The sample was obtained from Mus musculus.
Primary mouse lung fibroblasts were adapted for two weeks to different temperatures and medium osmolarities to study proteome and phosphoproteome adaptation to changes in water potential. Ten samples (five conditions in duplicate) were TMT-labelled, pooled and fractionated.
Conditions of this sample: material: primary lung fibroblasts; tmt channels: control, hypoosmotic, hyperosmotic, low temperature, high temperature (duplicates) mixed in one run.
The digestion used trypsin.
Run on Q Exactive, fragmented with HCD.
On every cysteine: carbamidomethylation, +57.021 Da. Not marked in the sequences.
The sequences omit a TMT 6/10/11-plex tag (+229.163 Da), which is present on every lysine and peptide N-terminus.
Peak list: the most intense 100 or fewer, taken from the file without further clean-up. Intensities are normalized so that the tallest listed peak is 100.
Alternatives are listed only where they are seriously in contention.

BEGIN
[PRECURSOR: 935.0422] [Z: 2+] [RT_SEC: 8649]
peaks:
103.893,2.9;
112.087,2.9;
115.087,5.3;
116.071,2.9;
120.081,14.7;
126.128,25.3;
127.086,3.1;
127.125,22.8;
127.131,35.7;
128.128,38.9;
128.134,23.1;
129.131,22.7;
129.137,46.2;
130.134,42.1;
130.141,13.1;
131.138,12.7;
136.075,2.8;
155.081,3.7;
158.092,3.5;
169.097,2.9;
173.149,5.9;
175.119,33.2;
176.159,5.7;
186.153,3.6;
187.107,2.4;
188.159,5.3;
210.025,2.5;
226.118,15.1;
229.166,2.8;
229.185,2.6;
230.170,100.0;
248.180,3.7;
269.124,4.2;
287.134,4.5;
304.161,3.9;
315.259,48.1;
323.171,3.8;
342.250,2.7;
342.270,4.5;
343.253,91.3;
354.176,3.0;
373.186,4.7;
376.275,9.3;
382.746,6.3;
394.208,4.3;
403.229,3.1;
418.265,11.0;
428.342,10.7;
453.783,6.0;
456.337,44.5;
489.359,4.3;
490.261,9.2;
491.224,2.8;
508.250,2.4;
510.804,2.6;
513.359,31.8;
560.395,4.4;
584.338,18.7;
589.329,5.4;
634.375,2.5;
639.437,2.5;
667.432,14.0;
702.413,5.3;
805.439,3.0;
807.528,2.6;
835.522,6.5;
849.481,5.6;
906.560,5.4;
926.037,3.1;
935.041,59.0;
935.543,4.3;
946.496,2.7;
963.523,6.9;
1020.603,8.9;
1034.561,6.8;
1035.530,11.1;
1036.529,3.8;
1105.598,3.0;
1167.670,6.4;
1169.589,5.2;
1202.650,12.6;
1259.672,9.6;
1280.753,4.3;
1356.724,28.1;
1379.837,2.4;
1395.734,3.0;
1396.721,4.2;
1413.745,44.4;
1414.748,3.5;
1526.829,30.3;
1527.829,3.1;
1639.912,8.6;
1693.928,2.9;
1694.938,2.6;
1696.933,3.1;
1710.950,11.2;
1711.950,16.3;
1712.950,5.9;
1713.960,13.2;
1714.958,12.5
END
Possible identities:
- LLGPGPAANFLVSVER (confidence 99%)
Modifications: only the fixed ones; Molecular formula: C83[13C]4H142N21[15N]O23; Monoisotopic mass: 1868.0723 Da; Error: -1.3 ppm; Explained intensity: 81%; Order taken from the database: none
Matched peaks: imm. R-NH3 at 112.09 | imm. F at 120.08 | tag reporter at 126.13 | GP-CO internal at 127.09 | tag reporter at 127.13 | tag reporter at 127.13 | tag reporter at 128.13 | tag reporter at 128.13 | tag reporter at 129.13 | tag reporter at 129.14 | tag reporter at 130.13 | tag reporter at 130.14 | tag reporter at 131.14 | GP internal at 155.08 | y_1-NH3+ at 158.09 | PA internal at 169.10 | y_1+ at 175.12 | VS internal at 187.11 | GPA internal at 226.12 | whole tag at 230.17 | y_2-NH3+ at 287.13 | y_2+ at 304.16 | a_1+ at 315.26 | PGPA internal at 323.17 | b_1+ at 343.25 | PAAN internal at 354.18 | PGPAA internal at 394.21 | y_3+ at 403.23 | a_2+ at 428.34 | b_2+ at 456.34 | y_4+ at 490.26 | PGPAAN internal at 508.25 | b_3+ at 513.36 | y_5+ at 589.33 | a_5+ at 639.44 | b_5+ at 667.43 | y_6+ at 702.41 | a_7+ at 807.53 | b_7+ at 835.52 | y_7+ at 849.48 | b_8+ at 906.56 | parent-H2O++ at 926.04 | parent++ at 935.04 | parent++ isotope at 935.54 | y_8-NH3+ at 946.50 | y_8+ at 963.52 | b_9+ at 1020.60 | y_9+ at 1034.56 | y_10+ at 1105.60 | b_10+ at 1167.67 | y_11+ at 1202.65 | y_12+ at 1259.67 | b_11+ at 1280.75 | y_13+ at 1356.72 | y_14-H2O+ at 1395.73 | y_14-NH3+ at 1396.72 | y_14+ at 1413.75 | y_14+ isotope at 1414.75 | y_15+ at 1526.83 | y_15+ isotope at 1527.83